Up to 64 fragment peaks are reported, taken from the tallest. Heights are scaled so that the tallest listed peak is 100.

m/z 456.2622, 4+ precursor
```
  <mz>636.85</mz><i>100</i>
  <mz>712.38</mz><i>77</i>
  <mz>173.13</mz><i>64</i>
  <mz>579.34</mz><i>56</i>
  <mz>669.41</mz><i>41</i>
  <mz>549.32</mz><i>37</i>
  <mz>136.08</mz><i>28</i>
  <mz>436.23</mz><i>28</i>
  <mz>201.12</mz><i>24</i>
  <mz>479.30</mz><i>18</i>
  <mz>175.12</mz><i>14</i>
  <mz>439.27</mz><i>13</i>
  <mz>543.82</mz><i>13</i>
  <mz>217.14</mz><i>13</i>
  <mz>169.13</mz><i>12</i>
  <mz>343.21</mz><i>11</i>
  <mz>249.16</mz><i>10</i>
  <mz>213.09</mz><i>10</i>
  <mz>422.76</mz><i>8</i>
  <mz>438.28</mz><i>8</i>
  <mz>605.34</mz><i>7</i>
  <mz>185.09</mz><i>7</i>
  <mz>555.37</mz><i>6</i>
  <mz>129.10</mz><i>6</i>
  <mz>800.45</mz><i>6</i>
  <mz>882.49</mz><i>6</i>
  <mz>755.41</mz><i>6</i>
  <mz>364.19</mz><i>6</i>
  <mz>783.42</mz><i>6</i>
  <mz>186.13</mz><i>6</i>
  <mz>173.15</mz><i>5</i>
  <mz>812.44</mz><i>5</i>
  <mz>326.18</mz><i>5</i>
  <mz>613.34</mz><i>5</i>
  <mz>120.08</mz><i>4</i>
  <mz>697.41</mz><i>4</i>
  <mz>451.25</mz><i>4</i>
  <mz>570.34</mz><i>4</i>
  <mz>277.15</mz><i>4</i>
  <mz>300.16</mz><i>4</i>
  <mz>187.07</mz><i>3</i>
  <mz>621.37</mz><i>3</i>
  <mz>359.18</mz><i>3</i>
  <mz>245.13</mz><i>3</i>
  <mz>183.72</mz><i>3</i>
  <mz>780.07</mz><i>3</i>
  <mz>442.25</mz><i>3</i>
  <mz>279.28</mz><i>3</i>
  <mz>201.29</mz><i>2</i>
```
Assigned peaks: 175.12 y1 | 712.38 y6 | 783.42 y7 | 882.49 y8 | 605.34 y12++ | 697.41 y14++ | 201.12 b2 | 173.13 a2 | 300.16 int IDA
Candidates: {"TVIDAIAAGKVAAESIHR": "highly likely, 90%"}
Error: +4.8 ppm
Share of listed intensity explained: 29%
Backbone bonds with an ion: 7 of 17
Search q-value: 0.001
Stretches of unproven order: T1-V2, I3-D4, A5-I6, A7-K10, A13-H17

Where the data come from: This sample is of Desulfofundulus sp. TPOSR origin. Sample details: strain: TPOSR (DSM 110707); genome: GCF_011393055.1; material: cells; treatment: lactate (20 mM) as electron donor; time: mid-exponential phase. The enzyme used for digestion was trypsin. How were the spectra acquired? On Orbitrap Exploris 480, using HCD.